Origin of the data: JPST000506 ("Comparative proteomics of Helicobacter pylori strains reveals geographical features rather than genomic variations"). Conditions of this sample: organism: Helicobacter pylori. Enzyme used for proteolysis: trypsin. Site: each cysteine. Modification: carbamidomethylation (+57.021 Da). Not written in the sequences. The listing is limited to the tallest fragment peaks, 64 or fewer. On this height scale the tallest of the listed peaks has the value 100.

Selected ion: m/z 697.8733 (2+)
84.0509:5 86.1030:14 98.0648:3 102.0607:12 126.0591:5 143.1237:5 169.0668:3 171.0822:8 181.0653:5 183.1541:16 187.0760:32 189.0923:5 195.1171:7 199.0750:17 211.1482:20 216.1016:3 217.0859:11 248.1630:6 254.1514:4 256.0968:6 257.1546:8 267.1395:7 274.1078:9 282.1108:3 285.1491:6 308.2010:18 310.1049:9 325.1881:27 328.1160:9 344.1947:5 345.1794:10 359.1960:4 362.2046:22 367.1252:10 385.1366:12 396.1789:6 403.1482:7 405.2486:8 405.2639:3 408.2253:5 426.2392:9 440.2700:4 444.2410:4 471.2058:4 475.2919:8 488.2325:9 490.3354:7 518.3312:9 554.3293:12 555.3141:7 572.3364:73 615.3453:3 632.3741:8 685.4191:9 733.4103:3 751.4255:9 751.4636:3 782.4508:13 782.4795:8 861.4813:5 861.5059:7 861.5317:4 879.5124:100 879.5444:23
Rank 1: ESEGIPPLPLNTK 99%
Error: -9.5 ppm
Explained intensity: 48%
Cleavages seen: 9 of 12
Protein match: Aconitate hydratase B (acnB, A0A2T6SLH6)
Taxon: Helicobacter pylori
Residues the ladder does not order: E1-S2, E3-G4, T12-K13
Peak identities: 572.3364 y5; 325.1881 internal PLN; 879.5444 y8; 362.2046 y3; 308.2010 internal IPP; 199.0750 b2-H2O; 554.3293 y5-H2O; 385.1366 b4-H2O; 217.0859 b2; 345.1794 y3-NH3; 685.4191 y6; 426.2392 internal PLNT; 518.3312 internal PPLPL; 328.1160 b3-H2O; 274.1078 internal SEG; 475.2919 y4; 405.2486 internal PPLP; 782.4795 y7; 632.3741 internal PPLPLN; 403.1482 b4; 555.3141 y5-NH3; 248.1630 y2; 256.0968 internal SEG-H2O; 189.0923 a2; 344.1947 y3-H2O; 440.2700 y8 2+; 861.5317 y8-H2O